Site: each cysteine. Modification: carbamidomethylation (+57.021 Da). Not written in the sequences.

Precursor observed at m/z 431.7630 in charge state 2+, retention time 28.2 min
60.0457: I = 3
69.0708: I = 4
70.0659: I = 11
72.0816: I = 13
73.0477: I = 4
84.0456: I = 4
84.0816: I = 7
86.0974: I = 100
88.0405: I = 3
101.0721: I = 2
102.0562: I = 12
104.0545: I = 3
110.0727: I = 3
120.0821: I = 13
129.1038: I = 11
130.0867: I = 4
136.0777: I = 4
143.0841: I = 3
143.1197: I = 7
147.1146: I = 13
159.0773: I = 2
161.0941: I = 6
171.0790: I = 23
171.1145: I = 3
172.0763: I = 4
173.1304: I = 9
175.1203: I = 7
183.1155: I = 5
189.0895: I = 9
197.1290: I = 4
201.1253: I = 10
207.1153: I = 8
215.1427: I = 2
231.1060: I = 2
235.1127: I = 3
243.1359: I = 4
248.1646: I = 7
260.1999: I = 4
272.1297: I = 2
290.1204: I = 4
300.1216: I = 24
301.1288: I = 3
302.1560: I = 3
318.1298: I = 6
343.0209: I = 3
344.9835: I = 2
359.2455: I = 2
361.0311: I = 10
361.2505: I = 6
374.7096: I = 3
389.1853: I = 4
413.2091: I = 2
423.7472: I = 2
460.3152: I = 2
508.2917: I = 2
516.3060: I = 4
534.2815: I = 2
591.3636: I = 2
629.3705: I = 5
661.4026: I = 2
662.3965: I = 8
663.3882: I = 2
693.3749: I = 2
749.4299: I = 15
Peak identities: y1 147.11, y2 248.16, y3 361.25, y4 460.32, y5 591.36, y6 662.40, y7 749.43, b2 201.13, y1-H2O 129.10, y1-NH3 130.09, b2-H2O 183.12, a2 173.13, internal-SA 159.08, internal-LT-H2O 197.13, internal-LT 215.14, internal-SAM 290.12, internal-AMV 302.16, imm(S) 60.05, imm(V) 72.08, imm(K-NH3) 84.08, imm(L/I) 86.10, imm(M) 104.05
Proposed sequence: ISAMVLTK (confidence 99%)
Mods: none | Formula: C38H71N9O11S | Calculated mass: 861.4994 Da | Neutral mass: 861.511 Da | Residues whose order the peaks leave open: none

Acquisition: The sample is from Homo sapiens. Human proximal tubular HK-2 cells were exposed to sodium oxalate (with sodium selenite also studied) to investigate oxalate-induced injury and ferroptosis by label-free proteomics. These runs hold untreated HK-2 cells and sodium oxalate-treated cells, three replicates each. For digestion, trypsin was used. Tandem mass spectra were obtained on Q Exactive by means of HCD fragmentation.